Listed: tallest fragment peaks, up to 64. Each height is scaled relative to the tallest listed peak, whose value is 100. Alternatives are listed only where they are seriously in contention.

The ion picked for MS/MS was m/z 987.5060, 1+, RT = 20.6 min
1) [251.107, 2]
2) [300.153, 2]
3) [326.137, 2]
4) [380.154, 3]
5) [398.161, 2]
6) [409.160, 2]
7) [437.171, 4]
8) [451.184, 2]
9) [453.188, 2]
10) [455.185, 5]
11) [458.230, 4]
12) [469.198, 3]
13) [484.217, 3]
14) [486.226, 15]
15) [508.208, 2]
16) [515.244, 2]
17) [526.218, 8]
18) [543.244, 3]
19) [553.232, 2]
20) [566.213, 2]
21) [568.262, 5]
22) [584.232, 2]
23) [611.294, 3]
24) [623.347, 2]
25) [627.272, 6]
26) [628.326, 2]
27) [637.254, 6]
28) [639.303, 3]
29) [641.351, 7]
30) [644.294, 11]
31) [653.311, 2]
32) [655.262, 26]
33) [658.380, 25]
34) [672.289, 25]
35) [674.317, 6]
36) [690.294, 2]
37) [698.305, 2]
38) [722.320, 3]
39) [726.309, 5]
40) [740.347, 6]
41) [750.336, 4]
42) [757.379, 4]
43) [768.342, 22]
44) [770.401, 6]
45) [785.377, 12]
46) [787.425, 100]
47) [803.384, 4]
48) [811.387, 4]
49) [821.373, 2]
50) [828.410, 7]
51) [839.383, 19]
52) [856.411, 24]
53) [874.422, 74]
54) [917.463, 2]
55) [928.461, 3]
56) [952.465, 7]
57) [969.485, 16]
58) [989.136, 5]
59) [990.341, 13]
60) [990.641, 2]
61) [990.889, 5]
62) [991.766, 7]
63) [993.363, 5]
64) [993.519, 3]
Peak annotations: [(658.380, "y6+"), (787.425, "y7+"), (486.226, "b4+"), (543.244, "b5+"), (672.289, "b6+"), (785.377, "b7+"), (856.411, "b8+"), (641.351, "y6-NH3+"), (770.401, "y7-NH3+"), (469.198, "b4-NH3+"), (526.218, "b5-NH3+"), (655.262, "b6-NH3+"), (768.342, "b7-NH3+"), (839.383, "b8-NH3+"), (458.230, "a4+"), (644.294, "a6+"), (757.379, "a7+"), (828.410, "a8+"), (969.485, "parent-H2O+"), (300.153, "internal-GEL")]
Putative peptide: AEERGELAL
Posterior probability: 99%
Precursor mass error: -4.6 ppm; Explained intensity: 60%; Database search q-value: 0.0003; Species: Homo sapiens; Measured neutral mass: 986.499 Da

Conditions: The biological source of the sample is Homo sapiens. Sample conditions: material: pleural effusion cells; clinical group: epithelioid malignant pleural mesothelioma; extract: HLA class I peptides (W6/32 immunoprecipitation). Note that the peptides were measured with no protease digestion. These spectra were measured on Bruker Daltonics timsTOF series.